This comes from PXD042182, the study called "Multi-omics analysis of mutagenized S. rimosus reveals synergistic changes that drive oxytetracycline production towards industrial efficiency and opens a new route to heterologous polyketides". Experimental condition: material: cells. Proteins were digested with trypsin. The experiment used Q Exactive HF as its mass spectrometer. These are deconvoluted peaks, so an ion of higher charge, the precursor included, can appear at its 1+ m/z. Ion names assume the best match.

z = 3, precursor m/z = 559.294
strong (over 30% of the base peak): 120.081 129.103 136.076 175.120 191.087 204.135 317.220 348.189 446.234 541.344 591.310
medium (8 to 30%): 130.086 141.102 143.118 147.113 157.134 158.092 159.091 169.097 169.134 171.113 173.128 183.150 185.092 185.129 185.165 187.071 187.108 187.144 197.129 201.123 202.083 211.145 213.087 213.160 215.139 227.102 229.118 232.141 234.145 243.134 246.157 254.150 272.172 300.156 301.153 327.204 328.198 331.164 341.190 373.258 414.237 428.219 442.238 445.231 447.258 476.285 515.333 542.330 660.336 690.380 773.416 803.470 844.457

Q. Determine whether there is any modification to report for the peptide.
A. Yes, modified as follows: carbamidomethylation on C5.

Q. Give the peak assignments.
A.
  175.12 y1
  591.31 y5
  690.38 y6
  202.08 b2
  803.47 y7
  476.29 y4
  158.09 y1-NH3
  301.15 b3
  414.24 b4

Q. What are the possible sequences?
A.
#1 SNVLC[+57.0215]DALLVDTISR [very strong]

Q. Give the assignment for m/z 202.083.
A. m/z 202.083 is assigned as b2, that is, the first 2 residues (SN), charge 1+.

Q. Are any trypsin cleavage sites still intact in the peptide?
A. None were missed.

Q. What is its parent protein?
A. FeS cluster assembly protein SufB (sufB, A0ABY3Z8R3), residues 379 to 393.